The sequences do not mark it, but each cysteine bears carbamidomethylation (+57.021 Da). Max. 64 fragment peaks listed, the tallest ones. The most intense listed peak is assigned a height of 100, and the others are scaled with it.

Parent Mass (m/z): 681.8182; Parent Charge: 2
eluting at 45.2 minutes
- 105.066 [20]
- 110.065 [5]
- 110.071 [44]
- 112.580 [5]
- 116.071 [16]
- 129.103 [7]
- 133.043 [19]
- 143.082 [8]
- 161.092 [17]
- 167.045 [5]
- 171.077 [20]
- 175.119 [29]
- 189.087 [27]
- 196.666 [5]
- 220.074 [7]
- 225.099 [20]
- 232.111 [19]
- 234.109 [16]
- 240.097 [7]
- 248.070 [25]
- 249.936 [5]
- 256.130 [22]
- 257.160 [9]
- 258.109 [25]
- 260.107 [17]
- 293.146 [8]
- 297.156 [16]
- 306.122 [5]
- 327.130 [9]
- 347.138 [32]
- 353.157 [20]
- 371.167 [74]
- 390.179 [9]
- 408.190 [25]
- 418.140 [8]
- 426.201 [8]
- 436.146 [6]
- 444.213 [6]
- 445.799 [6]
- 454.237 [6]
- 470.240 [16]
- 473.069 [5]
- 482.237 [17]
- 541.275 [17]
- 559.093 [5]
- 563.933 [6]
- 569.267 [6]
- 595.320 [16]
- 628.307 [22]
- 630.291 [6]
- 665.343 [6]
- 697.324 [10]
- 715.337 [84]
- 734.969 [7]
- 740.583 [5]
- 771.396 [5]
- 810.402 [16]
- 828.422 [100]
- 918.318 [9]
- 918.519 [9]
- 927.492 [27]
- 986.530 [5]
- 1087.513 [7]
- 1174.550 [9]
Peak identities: 234.109 y2, 371.167 y3, 470.240 y4, 541.275 y5, 628.307 y6, 715.337 y7, 828.422 y8, 927.492 y9, 1087.513 y10, 1174.550 y11, 189.087 b2, 436.146 b4, 353.157 y3-H2O, 697.324 y7-H2O, 810.402 y8-H2O, 171.077 b2-H2O, 258.109 b3-H2O, 418.140 b4-H2O, 630.291 b6-H2O, 161.092 a2, 220.074 internal SC-CO, 225.099 internal HS, 232.111 internal CV-CO, 248.070 internal SC, 260.107 internal CV, 347.138 internal SCV, 110.071 imm H, 133.043 imm C(cam)
Sequence: STSCVLSSAVHSQ - 99%
Molecular formula: C54H91N17O22S; Calculated mass: 1361.6245 Da; Mass error: -2.0 ppm; Matched intensity: 68%; Observed mass: 1361.622 Da; Residues the ladder does not order: S1-T2, S12-Q13

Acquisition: The origin of the sample is Homo sapiens. Conditions of this sample: material: cells; genotype: wild type EGFR; extract: EGFR immunoprecipitate; method: AP-MS, Q Exactive. Fragmented using HCD.